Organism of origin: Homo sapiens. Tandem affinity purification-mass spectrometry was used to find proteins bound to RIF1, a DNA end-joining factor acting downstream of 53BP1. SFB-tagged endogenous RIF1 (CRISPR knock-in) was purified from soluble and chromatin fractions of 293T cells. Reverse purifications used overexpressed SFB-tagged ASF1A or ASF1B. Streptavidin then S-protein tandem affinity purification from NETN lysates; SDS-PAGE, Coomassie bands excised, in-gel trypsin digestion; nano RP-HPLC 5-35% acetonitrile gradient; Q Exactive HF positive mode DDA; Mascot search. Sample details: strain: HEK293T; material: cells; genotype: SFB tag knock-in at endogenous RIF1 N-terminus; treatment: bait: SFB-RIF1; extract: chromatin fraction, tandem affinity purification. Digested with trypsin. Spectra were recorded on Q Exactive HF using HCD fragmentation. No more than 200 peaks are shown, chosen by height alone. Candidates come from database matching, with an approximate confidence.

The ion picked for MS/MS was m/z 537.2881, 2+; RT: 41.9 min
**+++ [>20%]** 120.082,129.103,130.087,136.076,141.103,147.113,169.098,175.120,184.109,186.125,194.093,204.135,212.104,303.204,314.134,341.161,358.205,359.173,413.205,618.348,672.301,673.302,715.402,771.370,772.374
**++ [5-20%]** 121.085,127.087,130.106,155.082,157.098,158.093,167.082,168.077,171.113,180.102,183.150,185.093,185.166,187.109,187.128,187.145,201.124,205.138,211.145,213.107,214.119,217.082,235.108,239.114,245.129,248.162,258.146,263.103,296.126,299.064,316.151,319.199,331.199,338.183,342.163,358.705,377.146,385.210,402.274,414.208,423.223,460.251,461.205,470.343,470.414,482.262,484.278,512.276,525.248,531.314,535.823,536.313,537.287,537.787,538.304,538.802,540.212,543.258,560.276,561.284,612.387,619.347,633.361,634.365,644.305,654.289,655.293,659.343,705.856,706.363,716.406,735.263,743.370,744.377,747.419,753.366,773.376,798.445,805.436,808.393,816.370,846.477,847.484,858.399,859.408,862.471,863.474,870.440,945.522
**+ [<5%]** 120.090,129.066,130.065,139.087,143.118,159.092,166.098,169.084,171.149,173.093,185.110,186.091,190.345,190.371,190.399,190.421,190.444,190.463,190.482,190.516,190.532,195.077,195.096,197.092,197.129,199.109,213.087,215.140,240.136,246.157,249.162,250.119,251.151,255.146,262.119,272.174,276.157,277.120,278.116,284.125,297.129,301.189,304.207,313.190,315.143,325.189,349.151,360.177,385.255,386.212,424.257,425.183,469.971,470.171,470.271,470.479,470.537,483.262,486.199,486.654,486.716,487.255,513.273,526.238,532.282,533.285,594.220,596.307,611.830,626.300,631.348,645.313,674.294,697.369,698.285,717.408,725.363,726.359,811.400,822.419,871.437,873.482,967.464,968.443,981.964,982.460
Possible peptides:
1. QT[Dehydrated]FPSEVVGK - 85%
2. something unlisted - 15%
Calculated monoisotopic mass: 1072.5553 Da
Explained intensity: 65%
From protein: Telomere-associated protein RIF1 (RIF1, Q5UIP0)
Position in protein: 126-135
Precursor neutral mass: 1072.562 Da
Peaks accounted for: 129.103 is y1-H2O; 120.082 is immonium F; 186.125 is y2-H2O; 672.301 is b6; 204.135 is y2; 715.402 is y7; 194.093 is b2-H2O; 147.113 is y1; 413.205 is internal PSEV; 771.370 is b7; 212.104 is b2; 184.109 is a2; 303.204 is y3; 618.348 is y6; 130.087 is y1-NH3; 673.302 is b6 13C; 314.134 is internal PSE; 341.161 is b3-H2O; 358.205 is y7²⁺; 359.173 is b3; 772.374 is b7 13C; 743.370 is a7; 716.406 is y7 13C; 296.126 is internal PSE-H2O; 402.274 is y4; 185.093 is internal PS; 512.276 is internal PSEVV; 385.210 is internal EVVG; 654.289 is b6-H2O; 358.705 is y7²⁺ 13C; 862.471 is y8; 537.287 is precursor²⁺; 644.305 is a6; 316.151 is internal SEV; 167.082 is internal PS-H2O; 157.098 is internal VG; 744.377 is a7 13C; 187.109 is y2-NH3; 414.208 is internal PSEV 13C; 863.474 is y8 13C; 619.347 is y6 13C; 870.440 is b8; 121.085 is immonium F 13C; 531.314 is y5; 461.205 is internal FPSE; 525.248 is b5-H2O; 205.138 is y2 13C; 217.082 is internal SE; 342.163 is b3-H2O 13C; 543.258 is b5; 423.223 is y8-NH3²⁺; 773.376 is b7 13C2; 537.787 is precursor²⁺ 13C; 187.128 is y2-H2O 13C; 130.106 is y1-H2O 13C; 753.366 is b7-H2O; 213.107 is b2 13C; 245.129 is internal FP; 655.293 is b6-H2O 13C; 645.313 is a6 13C; 304.207 is y3 13C; 185.110 is a2 13C; 195.077 is b2-NH3; 195.096 is b2-H2O 13C; 717.408 is y7 13C2; 386.212 is internal EVVG 13C; 297.129 is internal PSE-H2O 13C; 871.437 is b8 13C; 360.177 is b3 13C